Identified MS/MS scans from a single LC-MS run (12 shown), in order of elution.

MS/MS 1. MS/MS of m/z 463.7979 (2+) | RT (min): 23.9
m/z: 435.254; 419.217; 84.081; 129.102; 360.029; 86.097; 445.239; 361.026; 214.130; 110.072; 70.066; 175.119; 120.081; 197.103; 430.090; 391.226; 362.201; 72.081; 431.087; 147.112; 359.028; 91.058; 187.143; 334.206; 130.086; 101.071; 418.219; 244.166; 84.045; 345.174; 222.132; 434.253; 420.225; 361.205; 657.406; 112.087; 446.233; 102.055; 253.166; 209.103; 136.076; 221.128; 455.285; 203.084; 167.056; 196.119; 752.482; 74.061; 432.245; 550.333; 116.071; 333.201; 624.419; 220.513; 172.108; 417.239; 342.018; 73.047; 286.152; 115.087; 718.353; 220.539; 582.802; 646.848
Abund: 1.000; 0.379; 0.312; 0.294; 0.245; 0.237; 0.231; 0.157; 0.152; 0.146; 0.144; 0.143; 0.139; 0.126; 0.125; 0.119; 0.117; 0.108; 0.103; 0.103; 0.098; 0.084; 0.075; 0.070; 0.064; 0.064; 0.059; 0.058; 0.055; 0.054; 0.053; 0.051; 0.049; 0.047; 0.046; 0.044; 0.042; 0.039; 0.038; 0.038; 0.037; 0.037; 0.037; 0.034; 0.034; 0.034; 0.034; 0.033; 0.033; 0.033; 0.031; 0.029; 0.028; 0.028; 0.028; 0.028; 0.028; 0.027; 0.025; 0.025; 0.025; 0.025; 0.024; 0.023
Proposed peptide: LRQIIQR 0.85
Monoisotopic mass: 925.5821 Da
Mass error: -1.0 ppm
Cleavages seen: 3 of 6
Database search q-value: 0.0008
Taxon: Homo sapiens
Order not shown by the fragments: L1-R2, Q3-I5
Peaks accounted for:
84.05 imm Q-NH3
86.10 imm L/I
101.07 imm Q
112.09 imm R-NH3
175.12 y1
253.17 b2-NH3
286.15 y2-NH3
455.29 prec-NH3^2
624.42 b5
657.41 y5
752.48 b6

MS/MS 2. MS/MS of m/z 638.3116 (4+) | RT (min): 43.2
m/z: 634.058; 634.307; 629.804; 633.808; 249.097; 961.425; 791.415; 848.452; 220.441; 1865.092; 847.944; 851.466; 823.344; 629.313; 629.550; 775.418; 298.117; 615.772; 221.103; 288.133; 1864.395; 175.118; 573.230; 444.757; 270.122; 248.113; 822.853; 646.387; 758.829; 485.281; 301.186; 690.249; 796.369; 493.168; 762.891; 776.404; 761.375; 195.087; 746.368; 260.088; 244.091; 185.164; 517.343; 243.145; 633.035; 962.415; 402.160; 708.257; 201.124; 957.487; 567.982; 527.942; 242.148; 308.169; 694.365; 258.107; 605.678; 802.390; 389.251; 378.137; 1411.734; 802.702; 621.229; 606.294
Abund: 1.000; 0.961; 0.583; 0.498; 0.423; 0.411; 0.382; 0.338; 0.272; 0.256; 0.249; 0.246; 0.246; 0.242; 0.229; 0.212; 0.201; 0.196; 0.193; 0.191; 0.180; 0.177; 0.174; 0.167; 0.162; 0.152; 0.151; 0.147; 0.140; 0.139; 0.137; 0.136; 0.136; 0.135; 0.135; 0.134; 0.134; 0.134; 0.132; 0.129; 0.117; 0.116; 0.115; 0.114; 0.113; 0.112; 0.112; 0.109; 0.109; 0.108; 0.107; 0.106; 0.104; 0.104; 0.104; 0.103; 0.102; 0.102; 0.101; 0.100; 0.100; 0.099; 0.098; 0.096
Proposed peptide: QHEDQSMIGHLQEELEEKNKK 0.90
Monoisotopic mass: 2549.2180 Da
Mass error: -0.3 ppm
Cleavages seen: 10 of 20
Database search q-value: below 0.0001
Taxon: Homo sapiens
Order not shown by the fragments: H2-M7, L11-E14, N19-K21
Peaks accounted for:
248.11 b2-H2O
249.10 b2-NH3
308.17 internal IGH
378.14 b3-NH3
389.25 y3
444.76 y7^2
493.17 b4-NH3
517.34 y4
527.94 y13^3
573.23 b10-H2O^2
606.29 y20^4
621.23 b5-NH3
629.31 y10-NH3^2
633.81 prec-H2O^4
634.06 prec-NH3^4
634.31 prec-NH3^4 13C
646.39 y5
694.37 y11^2
708.26 b6-NH3
758.83 b13-NH3^2
762.89 y12^2
775.42 y6
791.42 y13^2
822.85 b14-H2O^2
823.34 b14-NH3^2
847.94 y14^2
848.45 y14^2 13C

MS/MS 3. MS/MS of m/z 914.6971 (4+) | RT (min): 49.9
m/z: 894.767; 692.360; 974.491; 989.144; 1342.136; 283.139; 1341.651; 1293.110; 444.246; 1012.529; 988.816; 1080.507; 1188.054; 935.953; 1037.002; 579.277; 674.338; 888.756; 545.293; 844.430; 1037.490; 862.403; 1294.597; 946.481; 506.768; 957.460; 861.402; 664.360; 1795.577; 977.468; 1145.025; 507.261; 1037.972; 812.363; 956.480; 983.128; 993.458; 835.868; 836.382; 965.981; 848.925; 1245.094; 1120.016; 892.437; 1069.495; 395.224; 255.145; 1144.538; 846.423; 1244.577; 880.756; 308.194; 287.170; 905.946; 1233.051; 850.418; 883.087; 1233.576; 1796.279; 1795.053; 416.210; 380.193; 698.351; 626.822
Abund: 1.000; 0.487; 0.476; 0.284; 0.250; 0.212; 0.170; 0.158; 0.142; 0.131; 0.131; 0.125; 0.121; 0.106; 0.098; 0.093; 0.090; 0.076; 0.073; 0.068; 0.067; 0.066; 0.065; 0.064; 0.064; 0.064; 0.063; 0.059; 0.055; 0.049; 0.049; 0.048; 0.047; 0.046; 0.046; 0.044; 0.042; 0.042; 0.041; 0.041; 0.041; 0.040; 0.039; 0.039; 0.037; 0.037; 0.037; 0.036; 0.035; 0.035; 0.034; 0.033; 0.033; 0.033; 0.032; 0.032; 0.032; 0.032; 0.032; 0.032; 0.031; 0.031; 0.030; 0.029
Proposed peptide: TGKEYIPGQPPLSQSSDSSPTRNSEPAGLETPEAK 0.99
Monoisotopic mass: 3654.7649 Da
Mass error: -1.5 ppm
Cleavages seen: 21 of 34
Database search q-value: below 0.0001
Taxon: Homo sapiens
Order not shown by the fragments: T1-K3, P7-G8, P20-E25, P26-A27, G28-L29, P32-K35
Peaks accounted for:
283.14 internal PGQ
287.17 b3
308.19 internal PPL
380.19 internal PGQP
416.21 b4
444.25 y4
506.77 y10^2
545.29 y5
579.28 b5
674.34 y6
692.36 b6
844.43 y8
846.42 b8
848.93 y16^2
862.40 y25^3
892.44 y17^2
894.77 y26^3
935.95 y18^2
956.48 b9-H2O
957.46 b9-NH3
974.49 b9
988.82 y29^3
989.14 y29^3 13C
993.46 y19^2
1012.53 y10
1037.00 y20^2
1080.51 y21^2
1144.54 y22^2
1188.05 y23^2
1244.58 y24^2
1293.11 y25^2
1341.65 y26^2

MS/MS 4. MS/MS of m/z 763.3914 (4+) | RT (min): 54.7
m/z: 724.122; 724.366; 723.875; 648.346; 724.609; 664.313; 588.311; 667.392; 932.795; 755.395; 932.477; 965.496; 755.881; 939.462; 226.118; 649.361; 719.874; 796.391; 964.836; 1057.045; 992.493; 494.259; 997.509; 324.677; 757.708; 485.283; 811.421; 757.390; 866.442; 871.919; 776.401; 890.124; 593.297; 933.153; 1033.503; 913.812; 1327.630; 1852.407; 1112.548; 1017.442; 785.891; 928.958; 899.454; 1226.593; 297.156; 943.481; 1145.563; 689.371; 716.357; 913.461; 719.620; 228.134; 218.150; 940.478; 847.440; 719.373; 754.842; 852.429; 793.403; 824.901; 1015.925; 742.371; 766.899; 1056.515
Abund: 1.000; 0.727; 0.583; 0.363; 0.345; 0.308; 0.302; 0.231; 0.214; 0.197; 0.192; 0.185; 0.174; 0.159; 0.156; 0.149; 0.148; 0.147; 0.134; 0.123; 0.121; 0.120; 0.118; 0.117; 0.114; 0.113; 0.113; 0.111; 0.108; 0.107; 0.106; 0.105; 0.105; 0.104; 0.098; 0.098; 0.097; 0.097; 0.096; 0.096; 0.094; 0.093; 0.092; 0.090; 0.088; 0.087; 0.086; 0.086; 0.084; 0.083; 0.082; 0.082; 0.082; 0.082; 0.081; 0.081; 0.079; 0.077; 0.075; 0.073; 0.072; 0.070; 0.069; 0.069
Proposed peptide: SAPGAASAAAALKQLGDSPAEDKSSFKPYSK 0.90
Monoisotopic mass: 3049.5356 Da
Mass error: +0.3 ppm
Cleavages seen: 10 of 30
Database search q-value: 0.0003
Taxon: Homo sapiens
Order not shown by the fragments: S1-A2, A5-L12, Q14-L15, G16-D17, P19-K23, S24-K27, P28-K31
Peaks accounted for:
228.13 a3
494.26 y4
723.88 y29^4
724.12 y29^4 13C
724.37 y29^4 13C2
742.37 y13^2
785.89 y14^2
871.92 y16^2
913.46 y27^3
932.48 y28^3
943.48 y8
964.84 y29^3
992.49 y18^2
1056.52 y19^2

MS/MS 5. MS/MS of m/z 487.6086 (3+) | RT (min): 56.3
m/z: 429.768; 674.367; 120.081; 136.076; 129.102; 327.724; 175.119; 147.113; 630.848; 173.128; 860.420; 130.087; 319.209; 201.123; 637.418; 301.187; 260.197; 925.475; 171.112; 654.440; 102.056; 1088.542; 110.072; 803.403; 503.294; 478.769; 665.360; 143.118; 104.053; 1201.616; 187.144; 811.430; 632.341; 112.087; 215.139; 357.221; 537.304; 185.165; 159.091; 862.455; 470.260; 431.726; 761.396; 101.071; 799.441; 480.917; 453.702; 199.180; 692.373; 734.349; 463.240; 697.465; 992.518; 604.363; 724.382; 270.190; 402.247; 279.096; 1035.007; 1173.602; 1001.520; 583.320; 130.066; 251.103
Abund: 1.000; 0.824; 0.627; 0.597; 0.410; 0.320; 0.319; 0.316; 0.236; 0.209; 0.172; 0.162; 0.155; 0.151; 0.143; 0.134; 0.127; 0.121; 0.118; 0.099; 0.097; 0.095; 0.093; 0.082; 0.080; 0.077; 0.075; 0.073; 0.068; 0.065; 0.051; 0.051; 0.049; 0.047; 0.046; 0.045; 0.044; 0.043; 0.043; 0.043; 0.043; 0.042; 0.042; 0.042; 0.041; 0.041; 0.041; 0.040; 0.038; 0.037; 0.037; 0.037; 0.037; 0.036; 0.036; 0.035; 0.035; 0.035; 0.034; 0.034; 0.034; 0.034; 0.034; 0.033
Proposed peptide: ISLRPEVENYLK 0.90
Monoisotopic mass: 1459.8035 Da
Mass error: +0.3 ppm
Cleavages seen: 5 of 11
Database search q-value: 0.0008
Taxon: Homo sapiens
Order not shown by the fragments: L3-E8, N9-Y10
Peaks accounted for:
102.06 imm E
112.09 imm R-NH3
129.10 y1-H2O
130.09 y1-NH3
136.08 imm Y
147.11 y1
173.13 a2
201.12 b2
260.20 y2
357.22 internal SLR
537.30 y4
630.85 y10^2
665.36 y11-H2O^2
674.37 y11^2
1201.62 b10

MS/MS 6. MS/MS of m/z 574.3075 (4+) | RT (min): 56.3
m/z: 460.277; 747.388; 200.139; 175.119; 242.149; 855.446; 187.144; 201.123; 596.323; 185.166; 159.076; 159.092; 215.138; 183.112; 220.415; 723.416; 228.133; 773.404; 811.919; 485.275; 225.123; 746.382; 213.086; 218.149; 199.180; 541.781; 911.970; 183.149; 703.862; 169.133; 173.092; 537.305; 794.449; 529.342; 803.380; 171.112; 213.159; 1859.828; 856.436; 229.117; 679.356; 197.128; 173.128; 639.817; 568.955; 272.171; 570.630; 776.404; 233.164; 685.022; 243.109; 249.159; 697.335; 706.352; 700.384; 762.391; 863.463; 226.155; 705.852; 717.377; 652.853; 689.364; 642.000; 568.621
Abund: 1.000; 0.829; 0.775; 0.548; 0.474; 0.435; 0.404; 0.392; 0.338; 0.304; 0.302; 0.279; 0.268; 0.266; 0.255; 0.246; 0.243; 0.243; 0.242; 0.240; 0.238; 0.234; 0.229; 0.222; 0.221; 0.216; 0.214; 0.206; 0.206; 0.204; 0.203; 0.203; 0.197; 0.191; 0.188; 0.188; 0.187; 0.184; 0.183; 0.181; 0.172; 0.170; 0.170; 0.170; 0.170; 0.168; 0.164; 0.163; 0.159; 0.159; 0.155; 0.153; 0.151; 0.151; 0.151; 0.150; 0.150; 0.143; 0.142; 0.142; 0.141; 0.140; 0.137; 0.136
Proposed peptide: LQETLSAADRCGAALAGHQLIR 0.90
Monoisotopic mass: 2293.1961 Da
Mass error: +2.1 ppm
Cleavages seen: 10 of 21
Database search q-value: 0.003
Taxon: Homo sapiens
Order not shown by the fragments: L1-Q2, A8-L15, G17-H18, Q19-I21
Peaks accounted for:
175.12 y1
225.12 b2-NH3
242.15 b2
529.34 y4
570.63 y17^3
642.00 y19^3
685.02 y20^3
723.42 y6
776.40 y15^2
794.45 y7
811.92 y16^2
855.45 y17^2
911.97 y18^2

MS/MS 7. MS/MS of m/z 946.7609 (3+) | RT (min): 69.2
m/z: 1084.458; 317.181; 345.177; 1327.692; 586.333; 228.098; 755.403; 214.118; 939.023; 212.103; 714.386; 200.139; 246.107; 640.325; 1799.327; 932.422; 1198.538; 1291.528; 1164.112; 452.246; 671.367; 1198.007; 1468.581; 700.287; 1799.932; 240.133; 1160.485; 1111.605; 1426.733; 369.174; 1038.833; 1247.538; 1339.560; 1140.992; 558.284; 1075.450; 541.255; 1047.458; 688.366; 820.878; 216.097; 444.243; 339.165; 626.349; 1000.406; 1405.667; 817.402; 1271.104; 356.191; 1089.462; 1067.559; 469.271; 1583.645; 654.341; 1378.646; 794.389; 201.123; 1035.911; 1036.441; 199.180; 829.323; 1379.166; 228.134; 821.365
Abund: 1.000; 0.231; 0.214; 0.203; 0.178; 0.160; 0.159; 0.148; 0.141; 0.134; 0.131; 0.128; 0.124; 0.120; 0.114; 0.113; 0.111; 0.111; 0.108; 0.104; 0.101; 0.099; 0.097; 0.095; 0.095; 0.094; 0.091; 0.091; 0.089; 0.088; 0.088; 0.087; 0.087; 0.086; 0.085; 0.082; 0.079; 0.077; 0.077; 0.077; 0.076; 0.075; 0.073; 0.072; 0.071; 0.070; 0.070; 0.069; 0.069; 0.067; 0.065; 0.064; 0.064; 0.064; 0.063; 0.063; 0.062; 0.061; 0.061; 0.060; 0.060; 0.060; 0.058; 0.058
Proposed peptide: STGVVNIPAAECLDEYEDDEAGQKER 0.90
Monoisotopic mass: 2837.2661 Da
Mass error: -1.9 ppm
Cleavages seen: 14 of 25
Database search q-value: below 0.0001
Taxon: Homo sapiens
Order not shown by the fragments: S1-G3, A10-L13, Y16-E17, A21-R26
Peaks accounted for:
228.10 b3-H2O
240.13 internal PAA
246.11 b3
317.18 a4
345.18 b4
369.17 internal PAAE
444.24 b5
541.26 b6-NH3
558.28 b6
654.34 b7-NH3
671.37 b7
688.37 y6
817.40 y7
932.42 y8
1000.41 y17^2
1035.91 y18^2
1047.46 y9
1075.45 y19-H2O^2
1084.46 y19^2
1140.99 y20^2
1198.01 y21^2
1247.54 y22^2
1339.56 y11
1468.58 y12
1583.65 y13

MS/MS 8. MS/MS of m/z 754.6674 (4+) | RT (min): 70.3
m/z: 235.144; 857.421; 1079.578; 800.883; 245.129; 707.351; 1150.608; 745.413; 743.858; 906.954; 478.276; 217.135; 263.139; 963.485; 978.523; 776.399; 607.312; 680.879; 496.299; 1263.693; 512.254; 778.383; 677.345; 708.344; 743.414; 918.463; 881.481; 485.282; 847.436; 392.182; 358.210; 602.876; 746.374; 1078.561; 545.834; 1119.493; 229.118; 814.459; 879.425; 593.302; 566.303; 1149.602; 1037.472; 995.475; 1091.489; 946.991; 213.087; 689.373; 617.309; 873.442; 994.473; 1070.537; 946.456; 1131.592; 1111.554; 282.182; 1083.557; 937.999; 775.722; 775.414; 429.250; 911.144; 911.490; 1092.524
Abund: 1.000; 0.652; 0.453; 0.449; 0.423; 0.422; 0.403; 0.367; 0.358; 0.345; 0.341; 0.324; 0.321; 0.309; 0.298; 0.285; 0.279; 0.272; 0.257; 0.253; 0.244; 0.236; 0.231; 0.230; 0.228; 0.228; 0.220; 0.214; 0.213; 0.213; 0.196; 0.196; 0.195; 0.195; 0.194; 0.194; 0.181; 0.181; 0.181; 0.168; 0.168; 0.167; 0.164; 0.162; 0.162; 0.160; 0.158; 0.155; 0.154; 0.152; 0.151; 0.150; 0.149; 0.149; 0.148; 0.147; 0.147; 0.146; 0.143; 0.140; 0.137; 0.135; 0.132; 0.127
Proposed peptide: KISAIHILDVLVLNGTDVREQHFNQR 0.90
Monoisotopic mass: 3014.6414 Da
Mass error: -0.3 ppm
Cleavages seen: 8 of 25
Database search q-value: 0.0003
Taxon: Homo sapiens
Order not shown by the fragments: K1-L8, G15-D17, V18-R26
Peaks accounted for:
496.30 b9^2
545.83 b10^2
607.31 y9^2
743.86 y12^2
800.88 y13^2
857.42 y14^2
906.95 y15^2
1070.54 y18^2
Probable second peptide in the scan: YVEVFKSNNVEMDWVLKHTGPNSPDTANDGFVR (5+), giving b2 263.14, b3 392.18, y4 478.28, y5 593.30, y7 778.38, y8 879.43

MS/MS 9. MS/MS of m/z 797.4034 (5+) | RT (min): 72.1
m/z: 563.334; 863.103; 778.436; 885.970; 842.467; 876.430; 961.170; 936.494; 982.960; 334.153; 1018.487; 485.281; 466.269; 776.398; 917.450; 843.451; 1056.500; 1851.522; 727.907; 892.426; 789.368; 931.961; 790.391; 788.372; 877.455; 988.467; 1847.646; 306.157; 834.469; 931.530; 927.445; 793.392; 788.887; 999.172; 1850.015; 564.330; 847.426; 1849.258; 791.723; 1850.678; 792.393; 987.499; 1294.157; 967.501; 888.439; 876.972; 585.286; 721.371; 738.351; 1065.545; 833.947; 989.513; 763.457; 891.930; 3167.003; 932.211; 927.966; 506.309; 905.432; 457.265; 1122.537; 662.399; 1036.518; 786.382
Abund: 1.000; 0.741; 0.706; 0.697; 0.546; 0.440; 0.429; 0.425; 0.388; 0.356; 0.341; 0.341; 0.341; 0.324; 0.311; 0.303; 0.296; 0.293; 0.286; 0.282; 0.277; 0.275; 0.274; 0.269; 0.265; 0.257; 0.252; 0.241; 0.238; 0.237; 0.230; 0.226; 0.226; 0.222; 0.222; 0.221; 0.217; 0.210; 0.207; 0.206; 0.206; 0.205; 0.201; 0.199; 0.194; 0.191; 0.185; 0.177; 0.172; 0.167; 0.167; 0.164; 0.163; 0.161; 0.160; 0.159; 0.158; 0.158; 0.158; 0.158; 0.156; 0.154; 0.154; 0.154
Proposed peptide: LYKDDQLLDDGKTLGECGFTSQTARPQAPATVGLAFR 0.90
Monoisotopic mass: 3981.9895 Da
Mass error: -2.2 ppm
Cleavages seen: 14 of 36
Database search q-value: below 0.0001
Taxon: Homo sapiens
Order not shown by the fragments: L1-L7, D9-G18, A24-A28, L34-R37
Peaks accounted for:
457.27 y9-H2O^2
466.27 y9^2
506.31 y4
563.33 y5
662.40 y6
727.91 y14^2
738.35 b20^3
763.46 y7
778.44 y15^2
833.95 y16-NH3^2
834.47 y8
842.47 y16^2
876.43 b7
876.97 y17-H2O^2
877.46 y17-NH3^2
885.97 y17^2
931.53 y9
936.49 y18^2
982.96 b18^2
989.51 b8
1036.52 y30^3
1056.50 b19^2

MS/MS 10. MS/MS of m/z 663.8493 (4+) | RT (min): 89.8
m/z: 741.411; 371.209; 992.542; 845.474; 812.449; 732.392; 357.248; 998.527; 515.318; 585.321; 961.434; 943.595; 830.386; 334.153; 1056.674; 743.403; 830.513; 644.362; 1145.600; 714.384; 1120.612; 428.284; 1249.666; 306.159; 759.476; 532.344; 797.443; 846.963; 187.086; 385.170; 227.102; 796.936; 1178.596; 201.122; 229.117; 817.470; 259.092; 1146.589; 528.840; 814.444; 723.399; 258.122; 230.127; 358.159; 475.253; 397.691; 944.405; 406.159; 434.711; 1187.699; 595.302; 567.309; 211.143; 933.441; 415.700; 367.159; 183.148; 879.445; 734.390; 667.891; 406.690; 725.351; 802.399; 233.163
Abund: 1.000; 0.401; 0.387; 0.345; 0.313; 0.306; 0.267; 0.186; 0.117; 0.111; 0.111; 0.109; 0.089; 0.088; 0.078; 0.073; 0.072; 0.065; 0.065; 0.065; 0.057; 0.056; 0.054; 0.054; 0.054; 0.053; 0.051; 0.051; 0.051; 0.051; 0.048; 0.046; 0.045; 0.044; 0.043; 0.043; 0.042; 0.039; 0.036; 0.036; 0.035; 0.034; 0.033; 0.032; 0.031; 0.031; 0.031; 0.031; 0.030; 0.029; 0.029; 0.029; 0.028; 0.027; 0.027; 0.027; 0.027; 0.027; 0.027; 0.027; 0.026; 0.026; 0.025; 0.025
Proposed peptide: ELRETNSMVEEFMLLANISVAKK 0.90
Monoisotopic mass: 2651.3663 Da
Mass error: +0.7 ppm
Cleavages seen: 10 of 22
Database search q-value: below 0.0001
Taxon: Homo sapiens
Order not shown by the fragments: E1-S7, N17-I18, S19-K23
Peaks accounted for:
306.16 b5-H2O^2
415.70 b7^2
428.28 y4-NH3
515.32 y5-NH3
528.84 y10^2
532.34 y5
667.89 y12^2
723.40 y13-H2O^2
725.35 b6-H2O
759.48 y7
796.94 y14^2
797.44 y14^2 13C
802.40 a7
830.39 b7
830.51 y8
933.44 a8
943.60 y9
944.41 b8-NH3
961.43 b8
1056.67 y10
1187.70 y11
Probable second peptide in the scan: KEDLVFIFWAPESAPLK (3+), giving y3 357.25, b5 585.32, y6 644.36, b6 732.39, y7 741.41, y8 812.45, b7 845.47, b8 992.54, y9 998.53, y10 1145.60

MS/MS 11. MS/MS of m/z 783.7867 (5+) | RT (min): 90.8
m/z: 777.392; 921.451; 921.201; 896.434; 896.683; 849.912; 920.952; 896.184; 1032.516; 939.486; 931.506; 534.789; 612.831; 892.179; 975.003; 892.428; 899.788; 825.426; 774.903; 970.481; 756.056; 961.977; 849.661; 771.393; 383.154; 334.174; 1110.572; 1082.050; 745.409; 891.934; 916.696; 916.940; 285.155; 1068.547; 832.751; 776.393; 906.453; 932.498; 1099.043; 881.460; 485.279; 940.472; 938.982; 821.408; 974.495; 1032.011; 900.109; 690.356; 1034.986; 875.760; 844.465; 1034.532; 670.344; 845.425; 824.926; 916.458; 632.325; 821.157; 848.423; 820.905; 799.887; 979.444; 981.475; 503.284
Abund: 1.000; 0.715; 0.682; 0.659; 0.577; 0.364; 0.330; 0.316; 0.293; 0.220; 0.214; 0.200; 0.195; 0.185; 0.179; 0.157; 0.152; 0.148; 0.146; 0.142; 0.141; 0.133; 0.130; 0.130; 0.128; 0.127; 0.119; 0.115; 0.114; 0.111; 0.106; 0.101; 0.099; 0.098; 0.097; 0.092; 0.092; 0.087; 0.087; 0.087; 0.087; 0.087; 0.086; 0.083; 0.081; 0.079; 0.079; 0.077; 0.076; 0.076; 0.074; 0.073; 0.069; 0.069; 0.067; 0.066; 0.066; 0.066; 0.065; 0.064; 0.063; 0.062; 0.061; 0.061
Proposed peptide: AYVWDNNKDLAEWLEKQLTEEDGVHSVIEENIK 0.99
Monoisotopic mass: 3913.9010 Da
Mass error: -1.0 ppm
Cleavages seen: 16 of 32
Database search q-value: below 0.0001
Taxon: Homo sapiens
Order not shown by the fragments: A1-V3, W4-A11, W13-L14, T19-E21, G23-V24, E30-K33
Peaks accounted for:
334.17 b3
485.28 y4-H2O
503.28 y4
534.79 y9^2
612.83 y11^2
632.33 y5
670.34 y12^2
745.41 y6
832.75 y21^3
844.47 y7
849.91 y15^2
875.76 y22^3
906.45 y16^2
931.51 y8
961.98 y17-NH3^2
970.48 y17^2
1034.53 y18^2
1099.04 y19^2

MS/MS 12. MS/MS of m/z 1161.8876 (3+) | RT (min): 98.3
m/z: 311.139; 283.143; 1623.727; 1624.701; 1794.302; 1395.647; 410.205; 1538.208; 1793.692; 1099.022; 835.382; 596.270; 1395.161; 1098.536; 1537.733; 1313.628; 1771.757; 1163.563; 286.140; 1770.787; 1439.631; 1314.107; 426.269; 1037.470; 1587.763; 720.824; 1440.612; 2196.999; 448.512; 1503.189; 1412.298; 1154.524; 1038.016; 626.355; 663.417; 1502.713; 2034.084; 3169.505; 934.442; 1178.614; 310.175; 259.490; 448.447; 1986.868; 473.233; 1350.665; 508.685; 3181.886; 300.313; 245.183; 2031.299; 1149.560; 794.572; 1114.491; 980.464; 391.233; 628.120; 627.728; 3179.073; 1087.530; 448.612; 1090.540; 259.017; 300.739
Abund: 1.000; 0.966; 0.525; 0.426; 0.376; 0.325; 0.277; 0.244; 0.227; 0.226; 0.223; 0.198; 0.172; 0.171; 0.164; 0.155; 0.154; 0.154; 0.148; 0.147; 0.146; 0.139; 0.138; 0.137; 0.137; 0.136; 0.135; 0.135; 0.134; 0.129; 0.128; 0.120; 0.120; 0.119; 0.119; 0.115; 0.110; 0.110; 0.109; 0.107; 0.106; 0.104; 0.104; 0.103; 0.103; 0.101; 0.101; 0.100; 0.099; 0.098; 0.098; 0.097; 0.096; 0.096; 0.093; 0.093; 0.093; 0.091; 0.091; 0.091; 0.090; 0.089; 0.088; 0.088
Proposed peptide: FYVADVYTDLTPLSKFPSPEYETFAEYYK 0.90
Monoisotopic mass: 3482.6486 Da
Mass error: -2.2 ppm
Cleavages seen: 11 of 28
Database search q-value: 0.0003
Taxon: Homo sapiens
Order not shown by the fragments: F1-Y2, A4-D5, T8-T11, P12-K15, P17-S18, P19-E26, Y28-K29
Peaks accounted for:
283.14 a2
286.14 internal VAD
310.18 y2
311.14 b2
410.21 b3
426.27 internal PLSK
473.23 y3
596.27 b5
1098.54 y18^2
1313.63 y22^2
1395.16 y23^2
1439.63 y11
1537.73 y26^2
1623.73 y13
1770.79 y14

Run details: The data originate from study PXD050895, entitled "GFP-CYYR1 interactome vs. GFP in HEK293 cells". Organism: Homo sapiens. Conditions of this sample: strain: HEK293; material: cell lysate; extract: GFP-Trap affinity pull-down. The proteins underwent trypsin digestion. Acquisition: HCD on Q Exactive HF-X.